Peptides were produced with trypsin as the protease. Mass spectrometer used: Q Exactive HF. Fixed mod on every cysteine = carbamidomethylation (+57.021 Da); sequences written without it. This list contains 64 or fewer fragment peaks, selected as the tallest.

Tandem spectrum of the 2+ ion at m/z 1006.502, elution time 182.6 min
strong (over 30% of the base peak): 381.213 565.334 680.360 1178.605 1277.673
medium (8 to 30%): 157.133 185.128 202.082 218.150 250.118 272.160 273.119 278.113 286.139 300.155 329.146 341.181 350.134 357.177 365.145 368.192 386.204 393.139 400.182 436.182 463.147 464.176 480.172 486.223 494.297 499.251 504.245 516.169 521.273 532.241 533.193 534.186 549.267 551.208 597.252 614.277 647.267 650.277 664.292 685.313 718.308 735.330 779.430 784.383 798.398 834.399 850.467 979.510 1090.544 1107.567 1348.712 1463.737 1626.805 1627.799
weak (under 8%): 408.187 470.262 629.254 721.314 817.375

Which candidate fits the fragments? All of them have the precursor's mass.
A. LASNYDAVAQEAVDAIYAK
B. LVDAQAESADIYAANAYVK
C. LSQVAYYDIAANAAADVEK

Option A. Count the b and y ions that match: 21 for A, 0 for B and 0 for C.

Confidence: 99%
Labelled peaks: 157.133 = a2, 185.128 = b2, 202.082 = internal SN, 218.150 = y2, 250.118 = internal NY-CO, 272.160 = b3, 273.119 = internal ASN, 278.113 = internal NY, 286.139 = internal DAV, 300.155 = internal EAV, 329.146 = internal AQE, 350.134 = internal YDA, 357.177 = internal DAVA, 365.145 = internal SNY, 368.192 = b4-H2O, 381.213 = y3, 386.204 = b4, 393.139 = internal NYD, 400.182 = internal AQEA, 436.182 = internal ASNY, 464.176 = internal NYDA, 480.172 = internal SNYD, 494.297 = y4, 521.273 = a5, 532.241 = b5-NH3, 549.267 = b5, 565.334 = y5, 647.267 = b6-NH3, 664.292 = b6, 680.360 = y6, 718.308 = b7-NH3, 735.330 = b7, 779.430 = y7, 817.375 = b8-NH3, 834.399 = b8, 850.467 = y8, 979.510 = y9, 1090.544 = y10-NH3, 1107.567 = y10, 1178.605 = y11, 1277.673 = y12, 1348.712 = y13, 1463.737 = y14, 1626.805 = y15, 1627.799 = y15 isotope